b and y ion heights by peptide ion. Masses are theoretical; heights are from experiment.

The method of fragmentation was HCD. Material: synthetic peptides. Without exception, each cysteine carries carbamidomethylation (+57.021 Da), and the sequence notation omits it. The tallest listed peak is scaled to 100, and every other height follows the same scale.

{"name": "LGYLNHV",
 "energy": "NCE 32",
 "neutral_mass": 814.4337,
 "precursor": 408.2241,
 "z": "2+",
 "peaks": [[118.086,6,"y1"],[171.113,27,"b2"],[255.145,100,"y2"],[323.171,4,"y5^2"],[334.176,9,"b3"],[369.188,54,"y3"],[482.272,40,"y4"],[645.336,27,"y5"],[702.357,90,"y6"]]}

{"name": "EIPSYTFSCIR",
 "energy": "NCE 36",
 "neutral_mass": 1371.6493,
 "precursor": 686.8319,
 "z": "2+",
 "peaks": [[175.119,33,"y1"],[243.134,5,"b2"],[288.203,4,"y2"],[448.234,4,"y3"],[535.266,22,"y4"],[565.769,6,"y9^2"],[682.334,47,"y5"],[783.382,70,"y6"],[946.445,71,"y7"],[1033.477,100,"y8"],[1130.530,80,"y9"]]}

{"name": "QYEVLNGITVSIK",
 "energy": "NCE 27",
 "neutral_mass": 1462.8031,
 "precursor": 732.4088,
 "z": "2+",
 "peaks": [[147.113,10,"y1"],[260.197,5,"y2"],[292.129,26,"b2"],[347.229,27,"y3"],[421.172,27,"b3"],[446.297,9,"y4"],[520.240,13,"b4"],[547.345,29,"y5"],[633.324,3,"b5"],[660.429,8,"y6"],[717.451,45,"y7"],[831.493,91,"y8"],[944.578,100,"y9"],[1043.646,40,"y10"],[1172.688,48,"y11"],[1335.752,4,"y12"]]}

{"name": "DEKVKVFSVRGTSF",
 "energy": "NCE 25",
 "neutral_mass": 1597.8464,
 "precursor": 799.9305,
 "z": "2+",
 "peaks": [[166.086,5,"y1"],[245.077,4,"b2"],[373.172,26,"b3"],[472.240,82,"b4"],[564.314,4,"y10^2"],[567.289,8,"y5"],[594.840,16,"b10^2"],[600.335,17,"b5"],[613.848,5,"y11^2"],[666.357,7,"y6"],[673.875,20,"b12^2"],[677.896,60,"y12^2"],[699.404,38,"b6"],[717.391,23,"b13^2"],[742.417,100,"y13^2"],[753.389,25,"y7"],[846.472,17,"b7"],[900.457,78,"y8"],[999.526,75,"y9"],[1032.572,6,"b9"],[1127.621,83,"y10"],[1226.689,30,"y11"]]}

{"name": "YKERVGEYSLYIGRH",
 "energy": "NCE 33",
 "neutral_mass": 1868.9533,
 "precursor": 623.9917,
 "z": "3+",
 "peaks": [[156.077,20,"y1"],[241.645,7,"y4^2"],[292.166,4,"b2"],[312.178,2,"y2"],[323.177,16,"y5^2"],[369.199,56,"y3"],[379.719,5,"y6^2"],[421.208,2,"b3"],[423.235,4,"y7^2"],[431.725,11,"b7^2"],[482.283,75,"y4"],[504.767,3,"y8^2"],[513.256,11,"b8^2"],[556.772,27,"b9^2"],[577.309,4,"b4"],[613.314,20,"b10^2"],[645.347,100,"y5"],[676.378,1,"b5"],[694.846,7,"b11^2"],[725.383,5,"y12^2"],[733.399,2,"b6"],[751.388,2,"b12^2"],[758.431,25,"y6"],[789.905,35,"y13^2"],[845.463,22,"y7"],[853.952,15,"y14^2"],[857.949,6,"b14^2"],[862.442,20,"b7"],[1008.526,4,"y8"],[1025.505,8,"b8"],[1112.537,15,"b9"],[1225.621,13,"b10"],[1388.684,4,"b11"]]}

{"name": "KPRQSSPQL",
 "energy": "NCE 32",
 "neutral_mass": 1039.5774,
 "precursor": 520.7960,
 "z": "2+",
 "peaks": [[132.102,8,"y1"],[260.160,6,"y2"],[342.693,21,"b6^2"],[357.213,40,"y3"],[391.219,61,"b7^2"],[455.249,100,"b8^2"],[456.749,4,"y8^2"],[510.315,5,"b4"],[597.347,8,"b5"],[684.379,68,"b6"],[815.437,6,"y7"],[909.490,15,"b8"],[912.490,55,"y8"]]}

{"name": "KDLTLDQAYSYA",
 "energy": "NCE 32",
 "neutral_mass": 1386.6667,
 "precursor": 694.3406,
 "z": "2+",
 "peaks": [[244.129,9,"b2"],[253.118,100,"y2"],[340.150,13,"y3"],[343.690,2,"b6^2"],[357.213,15,"b3"],[407.719,11,"b7^2"],[443.237,11,"b8^2"],[503.214,5,"y4"],[568.285,9,"b10^2"],[571.345,21,"b5"],[686.372,25,"b6"],[814.430,32,"b7"],[885.468,70,"b8"],[1048.531,25,"b9"],[1135.563,33,"b10"]]}